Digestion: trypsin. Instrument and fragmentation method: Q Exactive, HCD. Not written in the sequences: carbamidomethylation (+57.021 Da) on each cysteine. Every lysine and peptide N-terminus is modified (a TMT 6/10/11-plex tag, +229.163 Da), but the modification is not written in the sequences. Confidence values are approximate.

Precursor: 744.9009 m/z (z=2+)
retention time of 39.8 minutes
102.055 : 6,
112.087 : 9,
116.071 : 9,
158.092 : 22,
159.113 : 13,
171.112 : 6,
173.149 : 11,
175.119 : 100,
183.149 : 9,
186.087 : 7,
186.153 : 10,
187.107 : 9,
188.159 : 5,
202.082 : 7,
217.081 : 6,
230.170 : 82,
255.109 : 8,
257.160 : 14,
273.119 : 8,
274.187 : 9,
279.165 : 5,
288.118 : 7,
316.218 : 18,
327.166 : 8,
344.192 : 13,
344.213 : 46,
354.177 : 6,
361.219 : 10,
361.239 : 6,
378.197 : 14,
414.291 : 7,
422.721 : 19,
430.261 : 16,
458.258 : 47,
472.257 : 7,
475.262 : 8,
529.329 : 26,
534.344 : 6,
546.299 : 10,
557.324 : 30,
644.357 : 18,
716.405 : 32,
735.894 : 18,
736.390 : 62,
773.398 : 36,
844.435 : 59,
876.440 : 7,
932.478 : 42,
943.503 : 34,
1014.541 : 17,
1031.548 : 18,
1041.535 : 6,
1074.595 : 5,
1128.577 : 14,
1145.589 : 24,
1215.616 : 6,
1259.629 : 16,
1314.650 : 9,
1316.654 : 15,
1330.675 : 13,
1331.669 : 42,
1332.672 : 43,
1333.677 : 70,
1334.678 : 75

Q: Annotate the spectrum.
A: 102.055 Imm-E, 112.087 Imm-R-NH3, 158.092 y1-NH3, 159.113 internal VS-CO, 171.112 internal AV, 175.119 y1, 186.087 internal AN, 187.107 internal VS, 202.082 internal NS, 217.081 internal SE, 230.170 intact tag, 255.109 internal ANS-H2O, 257.160 y2-NH3, 273.119 internal ANS, 274.187 y2, 288.118 internal SEA, 316.218 a1, 344.192 y3-NH3, 344.213 b1, 361.219 y3, 430.261 a2, 458.258 b2, 475.262 y4, 529.329 a3, 546.299 y5, 557.324 b3, 644.357 b4, 716.405 y7, 735.894 p-H2O^2, 736.390 p-NH3^2, 773.398 b5, 844.435 b6, 932.478 y9, 943.503 b7, 1014.541 b8, 1031.548 y10, 1128.577 b9, 1145.589 y11, 1215.616 b10

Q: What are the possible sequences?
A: {"NNVSEAVANSVR": "99%"}

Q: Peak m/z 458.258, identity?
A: Ion b2 is the peak at m/z 458.258: the first 2 residues (NN), charge 1+.

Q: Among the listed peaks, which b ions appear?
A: b1, b2, b3, b4, b5, b6, b7, b8, b9 and b10.